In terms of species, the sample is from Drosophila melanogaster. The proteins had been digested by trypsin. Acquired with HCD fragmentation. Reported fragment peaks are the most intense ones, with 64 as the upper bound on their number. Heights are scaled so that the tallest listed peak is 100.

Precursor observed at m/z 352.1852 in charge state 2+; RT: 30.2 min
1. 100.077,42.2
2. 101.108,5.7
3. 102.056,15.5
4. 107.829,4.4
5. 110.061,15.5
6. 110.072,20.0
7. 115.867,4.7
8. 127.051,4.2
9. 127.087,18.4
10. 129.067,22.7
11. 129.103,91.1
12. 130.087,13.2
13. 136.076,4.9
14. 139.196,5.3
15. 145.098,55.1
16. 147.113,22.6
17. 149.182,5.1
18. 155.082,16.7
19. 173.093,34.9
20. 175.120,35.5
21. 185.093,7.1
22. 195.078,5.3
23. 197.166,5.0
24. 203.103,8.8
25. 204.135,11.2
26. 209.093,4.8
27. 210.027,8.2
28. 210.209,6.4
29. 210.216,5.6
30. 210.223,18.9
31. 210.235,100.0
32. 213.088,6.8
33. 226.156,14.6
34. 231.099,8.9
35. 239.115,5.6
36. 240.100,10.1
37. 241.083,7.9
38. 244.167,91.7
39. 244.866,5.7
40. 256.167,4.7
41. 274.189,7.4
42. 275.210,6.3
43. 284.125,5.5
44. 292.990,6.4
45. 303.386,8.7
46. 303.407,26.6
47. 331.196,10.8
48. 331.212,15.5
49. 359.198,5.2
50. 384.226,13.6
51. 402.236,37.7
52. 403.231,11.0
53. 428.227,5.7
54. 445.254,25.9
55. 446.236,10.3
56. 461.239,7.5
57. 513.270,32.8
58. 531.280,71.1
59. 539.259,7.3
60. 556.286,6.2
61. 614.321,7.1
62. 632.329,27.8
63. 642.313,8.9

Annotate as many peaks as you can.
- 147.113: y1 +K
- 244.167: y2 +P
- 331.196: y3 +S
- 402.236: y4 +A
- 531.280: y5 +E
- 632.329: y6 +T
- 173.093: b2 +AT
- 129.103: y1-H2O
- 130.087: y1-NH3
- 226.156: y2-H2O
- 384.226: y4-H2O
- 513.270: y5-H2O
- 614.321: y6-H2O
- 155.082: b2-H2O
- 284.125: b3-H2O
- 145.098: a2
- 101.108: imm. K
- 102.056: imm. E

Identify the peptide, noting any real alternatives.
ATEASPK - 0.99

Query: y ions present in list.
y1, y2, y3, y4, y5 and y6.

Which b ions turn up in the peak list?
b2.

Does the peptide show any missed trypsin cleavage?
No.

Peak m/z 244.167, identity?
Peak at m/z 244.167, assigned y2: the last 2 residues (PK), charge 1+.